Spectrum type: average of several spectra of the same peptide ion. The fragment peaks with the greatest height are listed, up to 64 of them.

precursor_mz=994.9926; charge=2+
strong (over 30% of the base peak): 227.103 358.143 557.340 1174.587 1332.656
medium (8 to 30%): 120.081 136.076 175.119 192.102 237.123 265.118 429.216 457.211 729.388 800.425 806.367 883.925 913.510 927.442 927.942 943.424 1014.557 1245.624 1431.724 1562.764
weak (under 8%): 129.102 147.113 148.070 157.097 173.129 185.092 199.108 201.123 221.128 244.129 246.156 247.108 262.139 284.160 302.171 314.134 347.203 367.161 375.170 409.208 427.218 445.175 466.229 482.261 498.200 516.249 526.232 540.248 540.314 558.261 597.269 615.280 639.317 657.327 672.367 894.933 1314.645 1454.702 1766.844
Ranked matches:
  LSPEMVSAC[Carbamidomethyl]TLAGDPITAR (prob. 99%)
Mods: carbamidomethylation on C9
Monoisotopic mass: 1987.9707 Da
Explained intensity: 73%
Cleavages seen: 15 of 18
Order taken from the database: L1-S2, P3-E4, P15-I16
What each peak is: y5 557.34; y13 1332.66; int PEM 358.14; int PE 227.10; y11 1174.59; y12 1245.62; y8 800.43; y14 1431.72; y7 729.39; y10 1014.56; int PEMV 457.21; y9 913.51; y15 1562.76; y1 175.12; y3 347.20; y17²⁺ 894.93; b5 558.26; int SPEM 445.18; int PE-CO 199.11; int SPE 314.13; b6 657.33; b2 201.12; b4 427.22; a2 173.13; b6-H2O 639.32; int SP 185.09; y6 672.37; y2 246.16; b4-H2O 409.21; y13-H2O 1314.65; int C[Carbamidomethyl]TL 375.17; b5-H2O 540.25; int PEMVSA 615.28; y5-NH3 540.31; int SP-CO 157.10

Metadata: Sample origin: Escherichia coli. Fragmentation type: HCD.